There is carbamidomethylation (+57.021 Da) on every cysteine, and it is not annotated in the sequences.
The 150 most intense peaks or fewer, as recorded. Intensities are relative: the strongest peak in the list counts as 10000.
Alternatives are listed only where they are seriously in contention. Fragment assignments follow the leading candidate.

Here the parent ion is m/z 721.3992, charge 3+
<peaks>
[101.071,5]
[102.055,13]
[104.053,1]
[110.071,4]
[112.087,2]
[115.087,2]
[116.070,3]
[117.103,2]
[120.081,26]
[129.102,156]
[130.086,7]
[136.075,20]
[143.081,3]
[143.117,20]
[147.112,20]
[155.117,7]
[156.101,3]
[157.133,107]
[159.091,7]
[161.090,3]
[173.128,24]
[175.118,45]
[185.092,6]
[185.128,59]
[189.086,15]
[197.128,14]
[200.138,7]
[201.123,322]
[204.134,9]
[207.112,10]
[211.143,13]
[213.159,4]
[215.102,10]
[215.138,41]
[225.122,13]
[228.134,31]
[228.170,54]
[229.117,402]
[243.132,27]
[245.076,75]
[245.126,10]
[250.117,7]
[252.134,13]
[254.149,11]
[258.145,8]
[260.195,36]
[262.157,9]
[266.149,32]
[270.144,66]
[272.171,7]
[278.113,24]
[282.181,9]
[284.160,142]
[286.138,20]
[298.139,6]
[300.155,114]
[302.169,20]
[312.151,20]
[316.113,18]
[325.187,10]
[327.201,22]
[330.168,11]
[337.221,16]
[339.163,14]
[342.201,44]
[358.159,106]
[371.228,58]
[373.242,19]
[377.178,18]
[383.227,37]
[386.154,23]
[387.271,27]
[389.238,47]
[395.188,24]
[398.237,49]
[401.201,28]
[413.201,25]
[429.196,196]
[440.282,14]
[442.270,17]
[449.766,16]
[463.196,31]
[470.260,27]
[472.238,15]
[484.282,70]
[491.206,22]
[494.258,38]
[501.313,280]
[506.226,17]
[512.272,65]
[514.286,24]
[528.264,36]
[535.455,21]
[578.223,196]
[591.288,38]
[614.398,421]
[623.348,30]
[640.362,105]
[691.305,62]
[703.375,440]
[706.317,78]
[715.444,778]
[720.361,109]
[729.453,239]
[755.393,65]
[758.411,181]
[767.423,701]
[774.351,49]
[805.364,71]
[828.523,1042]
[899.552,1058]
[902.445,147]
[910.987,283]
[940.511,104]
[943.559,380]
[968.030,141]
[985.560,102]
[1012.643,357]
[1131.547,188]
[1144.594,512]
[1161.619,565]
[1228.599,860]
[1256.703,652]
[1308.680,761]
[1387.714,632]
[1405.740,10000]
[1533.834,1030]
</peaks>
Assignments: y1 (175.118); y3 (387.271); y4 (501.313); y5 (614.398); y6 (715.444); y7 (828.523); y8 (943.559); y9 (1161.619); y10 (1308.680); y11 (1405.740); y11(2+) (703.375); y12 (1533.834); y12(2+) (767.423); y15(2+) (910.987); b2 (229.117); b3 (342.201); y4-17 (484.282); y9-17 (1144.594); y12-18(2+) (758.411); b5-18 (512.272); a2 (201.123); internal ST-28 (161.090); internal ST (189.086); internal LT-18 (197.128); internal LN-28 (200.138); internal VL (213.159); internal LT (215.138); internal EI-18 (225.122); internal LN (228.134); internal VK (228.170); internal EI (243.132); internal PF (245.126); internal IST-18 (284.160); internal IST (302.169); internal LNV (327.201); internal LNVL (440.282); internal PFW(diox) (463.196); internal PFW(diox)D (578.223); internal KPFW(diox) (591.288); internal PFW(diox)DL (691.305); immonium E (102.055); immonium R-17 (112.087); immonium F (120.081); immonium W (159.091)
Potential peptides:
1. VEISTVKPFW(diox)DLTLNVLR [high, 90%]
Monoisotopic mass: 2161.1783 Da
Precursor mass error: -1.2 ppm
Bond coverage: 13 of 17
Protein: Peptidase M20 dimerisation domain-containing protein (PPAR00522_LOCUS15476, A0A7S0VFN2)
Order not fixed by the main ion series: V1-E2, S4-V6, V16-L17

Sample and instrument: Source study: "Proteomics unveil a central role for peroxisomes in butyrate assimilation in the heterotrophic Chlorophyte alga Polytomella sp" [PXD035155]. Sample organism: Polytomella sp. SAG 198.80. The study asks which metabolic pathways let the non-photosynthetic green alga Polytomella sp. assimilate butyrate, a volatile fatty acid found in dark fermentation effluents. Cells were grown on acetate or butyrate at 1 gC/L, sampled in exponential phase and compared by label-free quantitative proteomics, with three biological replicates per carbon source. Recorded for this sample: strain: SAG 198.80; material: cells; medium: HAP medium with acetate (1 gC/L); time: exponential growth phase. The digestion used trypsin. MS/MS acquired on Q Exactive HF.